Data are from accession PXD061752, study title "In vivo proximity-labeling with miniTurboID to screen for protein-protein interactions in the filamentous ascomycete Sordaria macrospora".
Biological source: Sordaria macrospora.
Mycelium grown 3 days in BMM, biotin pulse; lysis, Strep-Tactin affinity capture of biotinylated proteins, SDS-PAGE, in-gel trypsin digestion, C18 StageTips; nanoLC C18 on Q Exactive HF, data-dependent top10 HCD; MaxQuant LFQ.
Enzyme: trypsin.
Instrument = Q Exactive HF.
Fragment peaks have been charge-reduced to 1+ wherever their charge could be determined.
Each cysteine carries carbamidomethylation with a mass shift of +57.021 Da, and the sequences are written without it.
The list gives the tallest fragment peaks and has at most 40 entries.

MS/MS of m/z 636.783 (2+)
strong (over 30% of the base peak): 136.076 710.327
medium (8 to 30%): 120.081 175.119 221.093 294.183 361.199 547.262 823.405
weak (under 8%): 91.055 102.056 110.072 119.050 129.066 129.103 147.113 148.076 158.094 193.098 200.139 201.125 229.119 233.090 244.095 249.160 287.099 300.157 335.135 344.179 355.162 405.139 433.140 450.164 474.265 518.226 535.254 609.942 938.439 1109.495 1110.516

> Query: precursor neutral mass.
Applying (m/z − 1.00728) × 2 yields 1271.551 Da.

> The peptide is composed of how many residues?
Length: 10 residues.

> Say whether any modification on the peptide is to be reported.
No modifications to list.

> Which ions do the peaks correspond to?
175.119 y1+
361.199 y2+
547.262 y4+
710.327 y5+
823.405 y6+
938.439 y7+
1109.495 y9+
221.093 b2+
335.135 b3+
450.164 b4+
158.094 y1-NH3+
518.226 y8-NH3++
433.140 b4-NH3+
193.098 a2+
201.125 DL-CO internal
229.119 DL internal
287.099 GND internal
102.056 immonium E
136.076 immonium Y

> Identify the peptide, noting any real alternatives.
  YGNDLYGEWR (near certain)

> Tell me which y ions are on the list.
y1, y2, y4, y5, y6, y7 and y9.

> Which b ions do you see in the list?
b2, b3 and b4.

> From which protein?
Uncharacterized protein (SMACR_03254, A0A8S8ZY06), residues 147 to 156.

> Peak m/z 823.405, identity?
m/z 823.405: y6+, the last 6 residues (LYGEWR), charge 1+.